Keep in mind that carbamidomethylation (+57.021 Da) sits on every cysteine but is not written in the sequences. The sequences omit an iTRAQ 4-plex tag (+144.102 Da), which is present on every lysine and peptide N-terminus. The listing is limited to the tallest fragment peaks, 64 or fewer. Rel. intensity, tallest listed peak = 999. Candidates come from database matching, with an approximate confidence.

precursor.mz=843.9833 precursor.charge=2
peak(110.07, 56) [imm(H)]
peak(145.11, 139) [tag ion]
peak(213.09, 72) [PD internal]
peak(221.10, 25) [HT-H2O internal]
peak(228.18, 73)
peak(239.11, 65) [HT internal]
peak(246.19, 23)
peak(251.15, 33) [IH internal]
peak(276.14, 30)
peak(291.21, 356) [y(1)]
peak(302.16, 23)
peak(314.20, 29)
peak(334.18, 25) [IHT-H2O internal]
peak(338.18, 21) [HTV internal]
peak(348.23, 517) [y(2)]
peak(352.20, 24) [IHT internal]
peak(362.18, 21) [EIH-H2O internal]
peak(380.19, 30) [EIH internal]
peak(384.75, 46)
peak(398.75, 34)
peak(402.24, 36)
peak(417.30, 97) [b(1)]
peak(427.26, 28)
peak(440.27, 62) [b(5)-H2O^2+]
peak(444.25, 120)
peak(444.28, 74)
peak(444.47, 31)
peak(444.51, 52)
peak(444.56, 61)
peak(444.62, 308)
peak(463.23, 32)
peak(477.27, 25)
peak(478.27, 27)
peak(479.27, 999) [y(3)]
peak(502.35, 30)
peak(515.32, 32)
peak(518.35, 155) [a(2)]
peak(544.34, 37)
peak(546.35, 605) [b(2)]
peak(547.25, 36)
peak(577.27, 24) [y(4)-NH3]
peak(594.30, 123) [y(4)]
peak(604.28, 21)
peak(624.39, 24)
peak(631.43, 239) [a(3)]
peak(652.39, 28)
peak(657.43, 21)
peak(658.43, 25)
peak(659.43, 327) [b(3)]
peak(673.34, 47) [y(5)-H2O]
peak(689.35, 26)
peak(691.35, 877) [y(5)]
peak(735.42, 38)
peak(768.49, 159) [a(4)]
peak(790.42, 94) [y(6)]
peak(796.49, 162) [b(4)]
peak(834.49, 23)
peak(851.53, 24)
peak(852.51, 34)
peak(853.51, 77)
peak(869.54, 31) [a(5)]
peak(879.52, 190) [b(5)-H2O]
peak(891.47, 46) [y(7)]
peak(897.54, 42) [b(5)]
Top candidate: KEIHTVPDMGK
Est. probability: 99%
Competing matches: none found
PTMs: only the fixed ones; Molecular formula: C66[13C]9H127N18[15N]3O20S; Error: +1.2 ppm; Explained intensity: 79%; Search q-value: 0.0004; Protein's organism: Homo sapiens; Residues whose order the peaks leave open: none

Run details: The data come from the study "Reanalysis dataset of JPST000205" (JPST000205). The sample derives from Homo sapiens. Experimental condition: strain: HCT116; material: cells; health: colorectal cancer; itraq mix: metastatic clone (116, 117) vs non-metastatic parent clone (114, 115). Proteins were proteolysed with trypsin. Analysis was carried out on LTQ Orbitrap Velos.